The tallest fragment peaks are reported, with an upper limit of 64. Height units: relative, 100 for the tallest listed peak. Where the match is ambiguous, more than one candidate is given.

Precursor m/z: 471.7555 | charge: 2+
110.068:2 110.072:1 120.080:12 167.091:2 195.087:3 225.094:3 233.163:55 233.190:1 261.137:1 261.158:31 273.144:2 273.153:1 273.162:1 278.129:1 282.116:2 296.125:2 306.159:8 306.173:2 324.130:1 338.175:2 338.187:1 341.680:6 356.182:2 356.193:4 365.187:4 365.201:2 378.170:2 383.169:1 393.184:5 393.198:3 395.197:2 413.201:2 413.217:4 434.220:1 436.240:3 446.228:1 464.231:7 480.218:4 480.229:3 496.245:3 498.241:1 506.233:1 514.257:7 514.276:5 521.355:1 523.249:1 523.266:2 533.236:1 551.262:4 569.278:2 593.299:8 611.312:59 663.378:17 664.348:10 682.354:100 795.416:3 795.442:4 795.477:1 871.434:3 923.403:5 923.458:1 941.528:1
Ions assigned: 356.193: y3 +HSL, 413.217: y4 +G, 514.257: y5 +T, 611.312: y6 +P, 306.159: y6++, 682.354: y7 +A, 341.680: y7++, 795.442: y8 +I, 261.158: b2 +FI, 338.187: y3-H2O, 395.197: y4-H2O, 496.245: y5-H2O, 593.299: y6-H2O, 664.348: y7-H2O, 233.163: a2, 167.091: int(GH-CO), 195.087: int(GH), 225.094: int(HS), 282.116: int(GHS), 383.169: int(TGHS), 393.184: int(PTGH), 480.218: int(PTGHS), 110.072: Imm-H, 120.080: Imm-F
Ranked matches: {"FIAPTGHSL": "probable, 90%"}
Modified residues: none
Chemical formula: C44H67N11O12
Cleavages seen: 6 of 8
Precursor neutral mass: 941.496 Da
Order not shown by the fragments: H7-L9

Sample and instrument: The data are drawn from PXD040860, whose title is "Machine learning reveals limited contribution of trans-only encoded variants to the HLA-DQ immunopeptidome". The origin of the sample is Homo sapiens. No protease was added before measurement. Recorded on TripleTOF 5600.